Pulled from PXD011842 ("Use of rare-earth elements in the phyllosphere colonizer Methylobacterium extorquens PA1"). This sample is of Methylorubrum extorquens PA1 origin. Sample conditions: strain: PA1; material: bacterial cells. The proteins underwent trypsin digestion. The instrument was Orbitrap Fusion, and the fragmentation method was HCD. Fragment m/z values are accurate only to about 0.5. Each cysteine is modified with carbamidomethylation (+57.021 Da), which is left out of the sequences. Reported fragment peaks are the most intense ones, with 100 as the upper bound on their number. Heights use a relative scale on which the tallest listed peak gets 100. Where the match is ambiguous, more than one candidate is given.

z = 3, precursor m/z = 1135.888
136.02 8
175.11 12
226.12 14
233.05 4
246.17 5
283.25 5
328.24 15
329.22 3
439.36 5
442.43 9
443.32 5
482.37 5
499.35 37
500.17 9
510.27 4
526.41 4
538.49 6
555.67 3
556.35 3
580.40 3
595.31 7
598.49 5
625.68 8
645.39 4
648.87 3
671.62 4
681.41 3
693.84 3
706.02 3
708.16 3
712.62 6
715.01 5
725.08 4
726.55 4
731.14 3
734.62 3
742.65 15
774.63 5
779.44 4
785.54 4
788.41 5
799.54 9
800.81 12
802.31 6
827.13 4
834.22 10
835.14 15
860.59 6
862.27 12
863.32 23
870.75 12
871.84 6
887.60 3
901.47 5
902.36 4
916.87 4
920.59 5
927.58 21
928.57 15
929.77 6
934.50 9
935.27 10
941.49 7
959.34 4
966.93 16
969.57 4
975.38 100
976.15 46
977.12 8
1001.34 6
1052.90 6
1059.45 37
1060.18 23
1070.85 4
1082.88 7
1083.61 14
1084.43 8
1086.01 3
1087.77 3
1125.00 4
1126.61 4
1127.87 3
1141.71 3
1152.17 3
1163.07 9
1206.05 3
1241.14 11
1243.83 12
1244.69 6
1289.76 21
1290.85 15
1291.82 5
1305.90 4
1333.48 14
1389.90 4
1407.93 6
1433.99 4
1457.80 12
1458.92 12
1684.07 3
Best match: NGRPLGFPETGYPAPQGPYYCGVGASNVGPVAR (confidence 0.99)
Mods: only the fixed ones
Elemental formula: C152H225N43O45S
Bonds covered: 18 of 32
Measured neutral mass: 3404.642 Da
Ion assignments: {"imm. Y": 136.02, "y(1)": 175.11, "y(2)": 246.17, "b(3)": 328.24, "y(4)": 442.43, "y(5)-NH3": 482.37, "y(5)": 499.35, "y(5) isotope": 500.17, "b(5)": 538.49, "y(6)-H2O": 580.40, "b(6)": 595.31, "y(6)": 598.49, "b(12)++": 645.39, "y(7)": 712.62, "b(7)": 742.65, "y(8)": 799.54, "y(16)++": 834.22, "b(17)++ or y(9)": 870.75, "y(10)": 927.58, "y(10) isotope": 928.57, "y(19)++": 975.38, "y(21)++": 1059.45, "y(12)": 1083.61, "y(12) isotope": 1084.43, "b(11)": 1126.61, "y(13)": 1243.83, "y(13) isotope": 1244.69, "b(12)": 1289.76, "b(12) isotope": 1290.85, "b(14)": 1457.80, "b(14) isotope": 1458.92}